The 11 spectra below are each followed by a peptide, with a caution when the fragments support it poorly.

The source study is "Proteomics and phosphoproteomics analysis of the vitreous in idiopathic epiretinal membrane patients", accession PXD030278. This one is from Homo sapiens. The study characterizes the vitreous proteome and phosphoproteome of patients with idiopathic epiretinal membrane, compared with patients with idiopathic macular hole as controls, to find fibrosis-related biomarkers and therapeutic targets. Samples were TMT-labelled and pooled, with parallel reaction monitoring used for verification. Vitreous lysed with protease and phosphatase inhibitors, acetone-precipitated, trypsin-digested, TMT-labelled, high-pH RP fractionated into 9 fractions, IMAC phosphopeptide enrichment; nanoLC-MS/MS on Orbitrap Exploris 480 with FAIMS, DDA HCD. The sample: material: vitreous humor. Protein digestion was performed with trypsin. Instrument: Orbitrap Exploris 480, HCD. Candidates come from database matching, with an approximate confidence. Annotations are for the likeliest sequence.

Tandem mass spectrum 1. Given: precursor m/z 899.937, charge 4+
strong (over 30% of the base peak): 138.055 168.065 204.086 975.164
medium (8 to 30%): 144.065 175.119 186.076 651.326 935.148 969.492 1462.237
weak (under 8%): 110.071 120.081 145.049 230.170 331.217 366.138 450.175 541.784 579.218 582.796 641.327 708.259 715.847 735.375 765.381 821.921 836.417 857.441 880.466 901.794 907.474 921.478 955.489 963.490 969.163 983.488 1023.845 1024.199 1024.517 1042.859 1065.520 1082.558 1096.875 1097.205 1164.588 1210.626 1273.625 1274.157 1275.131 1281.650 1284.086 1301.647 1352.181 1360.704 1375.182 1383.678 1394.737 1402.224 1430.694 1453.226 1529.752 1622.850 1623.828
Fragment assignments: 175.119 y(1), 450.175 y(3), 579.218 y(4), 708.259 y(5), 1065.520 y(6), 1164.588 y(7), 582.796 y(7)^2+, 1301.647 y(8), 651.326 y(8)^2+, 1430.694 y(9), 715.847 y(9)^2+, 1529.752 y(10), 765.381 y(10)^2+, 821.921 y(11)^2+, 857.441 y(12)^2+, 921.478 y(13)^2+, 331.217 b(1), 138.055 HexNAc fragment oxonium, 144.065 HexNAc fragment oxonium, 168.065 HexNAc-2H2O oxonium, 186.076 HexNAc-H2O oxonium, 204.086 HexNAc oxonium, 366.138 HexHexNAc oxonium, 907.474 Y0^3+, 975.164 Y1^3+, 1023.845 Y1+Fuc^3+, 1042.859 Y2^3+, 1096.875 Y3^3+, 1360.704 Y0^2+, 1462.237 Y1^2+, 110.071 imm. H, 120.081 imm. F, 230.170 tag ion, 1097.205 Y3^3+ iso1
Proposed peptides:
  [TMT6plex]-TN[Glycan:HexNAc2Hex2Fuc1]STFVQALVEHVK[TMT6plex]EEC[Carbamidomethyl]DR [fairly confident, 90%]

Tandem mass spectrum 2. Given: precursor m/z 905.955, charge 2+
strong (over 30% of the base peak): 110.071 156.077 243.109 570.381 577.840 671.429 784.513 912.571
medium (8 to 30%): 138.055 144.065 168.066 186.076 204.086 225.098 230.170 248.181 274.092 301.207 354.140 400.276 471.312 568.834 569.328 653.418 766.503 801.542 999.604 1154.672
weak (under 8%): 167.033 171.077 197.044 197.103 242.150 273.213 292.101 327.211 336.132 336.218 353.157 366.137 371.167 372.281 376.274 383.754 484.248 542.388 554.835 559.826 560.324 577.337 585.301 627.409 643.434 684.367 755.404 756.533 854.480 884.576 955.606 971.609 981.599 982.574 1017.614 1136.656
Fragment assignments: 156.077 y(1), 243.109 y(2), 371.167 y(3), 484.248 y(4), 585.301 y(5), 684.367 y(6), 755.404 y(7), 854.480 y(8), 301.207 b(1), 400.276 b(2), 471.312 b(3), 570.381 b(4), 671.429 b(5), 784.513 b(6), 912.571 b(7), 999.604 b(8), 225.098 y(2)-H2O, 353.157 y(3)-H2O, 354.140 y(3)-NH3, 653.418 b(5)-H2O, 766.503 b(6)-H2O, 981.599 b(8)-H2O, 982.574 b(8)-NH3, 273.213 a(1), 372.281 a(2), 542.388 a(4), 643.434 a(5), 884.576 a(7), 971.609 a(8), 138.055 HexNAc fragment oxonium, 144.065 HexNAc fragment oxonium, 168.066 HexNAc-2H2O oxonium, 186.076 HexNAc-H2O oxonium, 204.086 HexNAc oxonium, 274.092 NeuAc-H2O oxonium, 292.101 NeuAc oxonium, 366.137 HexHexNAc oxonium, 577.840 Y0^2+, 1154.672 Y0, 242.150 int. LQ, 110.071 imm. H, 230.170 tag ion
Proposed peptides:
  [TMT6plex]-AVAVTLQSH, carrying O-linked sugar of composition HexNAc1Hex1NeuAc1 (+656.228 Da) at an undetermined site [fairly confident, 90%]

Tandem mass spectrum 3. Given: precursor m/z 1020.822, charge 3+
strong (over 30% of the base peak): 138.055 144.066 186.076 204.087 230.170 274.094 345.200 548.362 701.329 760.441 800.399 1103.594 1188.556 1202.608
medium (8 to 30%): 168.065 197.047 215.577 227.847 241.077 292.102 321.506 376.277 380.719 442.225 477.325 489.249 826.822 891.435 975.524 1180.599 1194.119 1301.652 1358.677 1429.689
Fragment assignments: 376.277 y(1), 477.325 y(2), 548.362 y(3), 760.441 y(5), 380.719 y(5)^2+, 975.524 y(7), 1103.594 y(9), 345.200 b(1), 489.249 b(3), 701.329 b(5), 800.399 b(6), 1188.556 b(10), 1301.652 b(11), 1358.677 b(12), 1429.689 b(13), 138.055 HexNAc fragment oxonium, 144.066 HexNAc fragment oxonium, 168.065 HexNAc-2H2O oxonium, 186.076 HexNAc-H2O oxonium, 204.087 HexNAc oxonium, 274.094 NeuAc-H2O oxonium, 292.102 NeuAc oxonium, 1202.608 Y0^2+, 230.170 tag ion
Proposed peptides:
  [TMT6plex]-DGSPDVTTADIGANTPDATK[TMT6plex] plus O-linked sugar of composition HexNAc1Hex1NeuAc1 (+656.228 Da), site not determined [fairly confident, 90%]

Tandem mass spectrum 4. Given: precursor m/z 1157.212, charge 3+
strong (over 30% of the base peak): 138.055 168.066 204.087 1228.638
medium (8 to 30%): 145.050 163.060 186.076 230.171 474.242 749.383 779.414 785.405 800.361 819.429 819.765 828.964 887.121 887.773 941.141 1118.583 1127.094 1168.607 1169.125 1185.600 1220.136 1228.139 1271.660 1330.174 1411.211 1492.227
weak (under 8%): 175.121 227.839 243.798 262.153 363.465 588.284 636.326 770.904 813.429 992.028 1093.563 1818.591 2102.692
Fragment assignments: 175.121 y(1), 262.153 y(2), 474.242 b(2), 588.284 b(3), 800.361 b(5), 1271.660 b(7), 636.326 b(7)^2+, 749.383 b(9)^2+, 138.055 HexNAc fragment oxonium, 168.066 HexNAc-2H2O oxonium, 186.076 HexNAc-H2O oxonium, 204.087 HexNAc oxonium, 819.429 Y1^3+, 887.121 Y2^3+, 941.141 Y3^3+, 1127.094 Y0^2+, 1228.638 Y1^2+, 1330.174 Y2^2+, 1411.211 Y3^2+, 1492.227 Y4^2+, 230.171 tag ion, 819.765 Y1^3+ iso1
Proposed peptides:
  [TMT6plex]-EDNPDK[TMT6plex]NPEAPLN[Glycan:HexNAc2Hex5]VSR [fairly confident, 90%]

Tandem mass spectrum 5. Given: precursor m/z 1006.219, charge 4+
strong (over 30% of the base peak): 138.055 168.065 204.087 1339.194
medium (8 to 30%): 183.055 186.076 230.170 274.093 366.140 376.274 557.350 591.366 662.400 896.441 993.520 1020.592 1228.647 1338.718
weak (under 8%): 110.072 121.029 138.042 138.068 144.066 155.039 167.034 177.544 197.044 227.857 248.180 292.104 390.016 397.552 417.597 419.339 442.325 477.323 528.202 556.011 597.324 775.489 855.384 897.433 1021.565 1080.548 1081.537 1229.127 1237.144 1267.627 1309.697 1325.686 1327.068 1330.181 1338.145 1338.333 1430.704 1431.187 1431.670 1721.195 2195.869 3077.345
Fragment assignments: 376.274 y(1), 477.323 y(2), 591.366 y(3), 662.400 y(4), 775.489 y(5), 1020.592 y(8), 442.325 b(2), 557.350 b(3), 1267.627 b(9), 138.055 HexNAc fragment oxonium, 144.066 HexNAc fragment oxonium, 168.065 HexNAc-2H2O oxonium, 186.076 HexNAc-H2O oxonium, 204.087 HexNAc oxonium, 274.093 NeuAc-H2O oxonium, 292.104 NeuAc oxonium, 366.140 HexHexNAc oxonium, 528.202 Hex2HexNAc oxonium, 1237.144 Y0^2+, 1338.718 Y1^2+, 230.170 tag ion
Proposed peptides:
  [TMT6plex]-VIDFN[Glycan:HexNAc3Hex4NeuAc1]C[Carbamidomethyl]TTSSVSSALANTK[TMT6plex] [fairly confident, 90%]

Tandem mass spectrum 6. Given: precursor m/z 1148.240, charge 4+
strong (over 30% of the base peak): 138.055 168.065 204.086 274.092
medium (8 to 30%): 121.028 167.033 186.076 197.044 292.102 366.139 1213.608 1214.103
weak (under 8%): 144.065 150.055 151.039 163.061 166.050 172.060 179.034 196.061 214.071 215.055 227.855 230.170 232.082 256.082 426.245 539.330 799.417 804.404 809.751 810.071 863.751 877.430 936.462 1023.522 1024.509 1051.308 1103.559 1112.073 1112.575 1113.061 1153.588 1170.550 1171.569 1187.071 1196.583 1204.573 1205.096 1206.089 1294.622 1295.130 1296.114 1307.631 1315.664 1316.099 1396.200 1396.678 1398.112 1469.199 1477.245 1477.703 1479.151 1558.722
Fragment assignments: 426.245 y(4), 539.330 y(5), 799.417 y(7), 936.462 y(8), 1023.522 y(9), 1170.550 y(10), 1307.631 y(11), 138.055 HexNAc fragment oxonium, 144.065 HexNAc fragment oxonium, 168.065 HexNAc-2H2O oxonium, 186.076 HexNAc-H2O oxonium, 204.086 HexNAc oxonium, 274.092 NeuAc-H2O oxonium, 292.102 NeuAc oxonium, 366.139 HexHexNAc oxonium, 1112.073 Y0^2+, 1213.608 Y1^2+, 230.170 tag ion, 1214.103 Y1^2+ iso1
Proposed peptides:
  [TMT6plex]-TN[Glycan:HexNAc4Hex6NeuAc2]ITQEHFSHMELPGPR [fairly confident, 90%]

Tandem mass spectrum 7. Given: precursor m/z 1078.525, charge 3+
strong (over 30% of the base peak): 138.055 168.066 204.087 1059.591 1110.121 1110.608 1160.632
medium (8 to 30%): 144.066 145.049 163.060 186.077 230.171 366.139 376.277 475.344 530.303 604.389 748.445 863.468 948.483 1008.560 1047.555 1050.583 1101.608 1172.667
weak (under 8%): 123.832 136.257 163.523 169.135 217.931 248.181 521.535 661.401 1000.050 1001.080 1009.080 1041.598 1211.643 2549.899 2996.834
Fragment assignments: 376.277 y(1), 475.344 y(2), 604.389 y(3), 661.401 y(4), 748.445 y(5), 863.468 y(6), 1059.591 y(8), 1172.667 y(9), 530.303 b(3), 1041.598 y(8)-H2O, 138.055 HexNAc fragment oxonium, 144.066 HexNAc fragment oxonium, 168.066 HexNAc-2H2O oxonium, 186.077 HexNAc-H2O oxonium, 204.087 HexNAc oxonium, 366.139 HexHexNAc oxonium, 1008.560 Y0^2+, 1110.121 Y1^2+, 1211.643 Y2^2+, 230.171 tag ion
Proposed peptides:
  [TMT6plex]-VN[Glycan:HexNAc2Hex5]SSQVLPVDSGEVK[TMT6plex] at M+1 [fairly confident, 90%]

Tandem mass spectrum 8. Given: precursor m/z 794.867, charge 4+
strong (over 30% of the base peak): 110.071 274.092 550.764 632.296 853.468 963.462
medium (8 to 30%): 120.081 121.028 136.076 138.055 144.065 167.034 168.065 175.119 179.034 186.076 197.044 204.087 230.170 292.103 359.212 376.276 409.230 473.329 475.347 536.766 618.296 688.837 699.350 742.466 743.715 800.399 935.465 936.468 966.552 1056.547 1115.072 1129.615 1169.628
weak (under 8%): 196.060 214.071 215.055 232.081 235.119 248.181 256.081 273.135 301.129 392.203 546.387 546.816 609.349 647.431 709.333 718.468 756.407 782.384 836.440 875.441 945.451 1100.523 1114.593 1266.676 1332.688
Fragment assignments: 175.119 y(1), 409.230 y(3), 609.349 y(5), 853.468 y(7), 966.552 y(8), 1129.615 y(9), 1266.676 y(10), 359.212 b(1), 699.350 b(4), 800.399 b(5), 963.462 b(6), 1100.523 b(7), 550.764 b(7)^2+, 632.296 b(8)^2+, 688.837 b(9)^2+, 392.203 y(3)-NH3, 836.440 y(7)-NH3, 782.384 b(5)-H2O, 945.451 b(6)-H2O, 935.465 a(6), 138.055 HexNAc fragment oxonium, 144.065 HexNAc fragment oxonium, 168.065 HexNAc-2H2O oxonium, 186.076 HexNAc-H2O oxonium, 204.087 HexNAc oxonium, 274.092 NeuAc-H2O oxonium, 292.103 NeuAc oxonium, 743.715 Y0^3+, 1115.072 Y0^2+, 235.119 int. PH, 273.135 int. YH-CO, 301.129 int. YH, 110.071 imm. H, 120.081 imm. F, 136.076 imm. Y, 230.170 tag ion, 936.468 a(6) iso1
Proposed peptides:
  [TMT6plex]-EPQDTYHYLPFSLPHR + O-linked sugar of composition HexNAc1Hex1NeuAc2 (+947.323 Da) (site open) [fairly confident, 90%]

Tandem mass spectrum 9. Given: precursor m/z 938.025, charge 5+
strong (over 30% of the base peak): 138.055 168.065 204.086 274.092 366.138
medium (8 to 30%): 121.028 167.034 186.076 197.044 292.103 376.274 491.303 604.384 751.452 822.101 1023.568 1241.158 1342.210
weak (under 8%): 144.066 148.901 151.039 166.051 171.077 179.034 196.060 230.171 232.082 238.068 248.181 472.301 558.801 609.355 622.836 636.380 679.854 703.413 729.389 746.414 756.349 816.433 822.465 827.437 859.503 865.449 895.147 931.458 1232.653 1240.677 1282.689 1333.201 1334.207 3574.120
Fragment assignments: 376.274 y(1), 491.303 y(2), 604.384 y(3), 751.452 y(4), 1023.568 y(7), 472.301 b(2), 609.355 b(3), 746.414 b(4), 859.503 b(5), 558.801 b(7)^2+, 622.836 b(8)^2+, 679.854 b(9)^2+, 729.389 b(10)^2+, 865.449 b(13)^2+, 138.055 HexNAc fragment oxonium, 144.066 HexNAc fragment oxonium, 168.065 HexNAc-2H2O oxonium, 186.076 HexNAc-H2O oxonium, 204.086 HexNAc oxonium, 274.092 NeuAc-H2O oxonium, 292.103 NeuAc oxonium, 366.138 HexHexNAc oxonium, 827.437 Y0^3+, 895.147 Y1^3+, 1240.677 Y0^2+, 1342.210 Y1^2+, 230.171 tag ion
Proposed peptides:
  [TMT6plex]-ELHHLQEQN[Glycan:HexNAc4Hex5NeuAc2]VSNAFLDK[TMT6plex] at M+1 [fairly confident, 90%]

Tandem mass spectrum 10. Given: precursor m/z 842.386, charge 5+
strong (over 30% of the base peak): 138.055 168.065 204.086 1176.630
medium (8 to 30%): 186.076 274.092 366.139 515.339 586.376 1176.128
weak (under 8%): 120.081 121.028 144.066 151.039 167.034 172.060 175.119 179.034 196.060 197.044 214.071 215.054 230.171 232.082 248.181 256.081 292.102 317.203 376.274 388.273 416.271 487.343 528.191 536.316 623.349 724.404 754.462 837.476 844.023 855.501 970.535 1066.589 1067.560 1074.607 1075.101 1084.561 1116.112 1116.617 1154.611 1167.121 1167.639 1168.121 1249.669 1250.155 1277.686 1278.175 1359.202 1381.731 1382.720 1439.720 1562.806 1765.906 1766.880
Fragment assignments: 175.119 y(1), 536.316 y(4), 623.349 y(5), 724.404 y(6), 837.476 y(7), 1562.806 y(15), 317.203 b(1), 416.271 b(2), 515.339 b(3), 586.376 b(4), 754.462 b(6), 855.501 b(7), 970.535 b(8), 1066.589 b(10)-H2O, 388.273 a(2), 487.343 a(3), 138.055 HexNAc fragment oxonium, 144.066 HexNAc fragment oxonium, 168.065 HexNAc-2H2O oxonium, 186.076 HexNAc-H2O oxonium, 204.086 HexNAc oxonium, 274.092 NeuAc-H2O oxonium, 292.102 NeuAc oxonium, 366.139 HexHexNAc oxonium, 528.191 Hex2HexNAc oxonium, 1074.607 Y0^2+, 1176.128 Y1^2+, 1277.686 Y2^2+, 1439.720 Y4^2+, 120.081 imm. F, 230.171 tag ion, 1075.101 Y0^2+ iso1, 1176.630 Y1^2+ iso1
Proposed peptides:
  [TMT6plex]-SVVAPATDGGLNLTSTFLR plus an N-glycan near 2060 Da; its composition is open [fairly confident, 90%]

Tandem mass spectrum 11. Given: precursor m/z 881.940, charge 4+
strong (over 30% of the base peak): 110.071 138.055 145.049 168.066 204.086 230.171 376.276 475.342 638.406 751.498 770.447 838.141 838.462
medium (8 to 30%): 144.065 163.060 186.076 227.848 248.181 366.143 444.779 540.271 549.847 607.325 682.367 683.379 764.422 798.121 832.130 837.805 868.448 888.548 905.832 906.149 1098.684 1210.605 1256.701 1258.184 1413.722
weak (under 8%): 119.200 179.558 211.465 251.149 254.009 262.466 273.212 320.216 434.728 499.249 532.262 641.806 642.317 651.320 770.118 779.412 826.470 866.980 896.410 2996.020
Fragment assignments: none made
Proposed peptides: unassigned